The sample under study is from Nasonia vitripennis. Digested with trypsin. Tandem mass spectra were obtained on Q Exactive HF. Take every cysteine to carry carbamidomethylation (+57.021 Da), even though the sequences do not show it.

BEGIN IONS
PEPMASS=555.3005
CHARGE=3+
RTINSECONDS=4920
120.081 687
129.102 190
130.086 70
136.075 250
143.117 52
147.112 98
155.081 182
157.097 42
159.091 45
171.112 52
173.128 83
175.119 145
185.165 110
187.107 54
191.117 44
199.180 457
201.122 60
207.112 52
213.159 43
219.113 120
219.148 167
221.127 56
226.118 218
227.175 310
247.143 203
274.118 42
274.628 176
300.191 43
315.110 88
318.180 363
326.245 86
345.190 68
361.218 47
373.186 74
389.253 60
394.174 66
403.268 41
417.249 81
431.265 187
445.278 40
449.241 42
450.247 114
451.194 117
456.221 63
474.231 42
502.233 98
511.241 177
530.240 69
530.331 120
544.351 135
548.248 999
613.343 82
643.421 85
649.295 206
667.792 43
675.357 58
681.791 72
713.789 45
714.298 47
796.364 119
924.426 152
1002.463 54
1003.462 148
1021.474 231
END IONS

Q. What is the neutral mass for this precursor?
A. Computed: 1662.880 Da. Method: (m/z − 1.00728) × 3.

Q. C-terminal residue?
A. That is lysine (K).

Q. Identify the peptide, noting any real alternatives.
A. IIVFAVPGAFTPGCSK
Assignment confidence: 99%

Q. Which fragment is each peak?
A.
120.081	imm. F
129.102	y1-H2O
130.086	y1-NH3
143.117	internal-AV-CO
147.112	y1
155.081	internal-PG
171.112	internal-AV
185.165	internal-IV-CO
191.117	internal-FA-CO
199.180	a2
213.159	internal-IV
219.113	internal-FA
219.148	internal-VF-CO
226.118	internal-PGA
227.175	b2
247.143	internal-VF
274.628	y5 2+
315.110	internal-PGC
318.180	internal-VFA
326.245	b3
373.186	internal-PGAF
394.174	y3
417.249	internal-VFAV
431.265	internal-IVFA
451.194	y4
474.231	internal-PGAFT
502.233	y10-H2O 2+
511.241	y10 2+
530.240	y5-H2O
544.351	b5
548.248	y5
643.421	b6
649.295	y6
796.364	y7
924.426	y9
1003.462	y10-H2O
1021.474	y10

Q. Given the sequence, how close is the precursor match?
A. From the calculated m/z, 555.3007, an error of -0.4 ppm follows.

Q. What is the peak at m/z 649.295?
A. The peak at m/z 649.295 comes from y6, that is, the last 6 residues (TPGCSK), charge 1+.

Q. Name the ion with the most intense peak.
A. At m/z 548.248 the ion is y5, which denotes the last 5 residues (PGCSK), charge 1+.

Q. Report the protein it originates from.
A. Peroxiredoxin-5 (100115662, A0A7M7H9Y3), residues 121 to 136.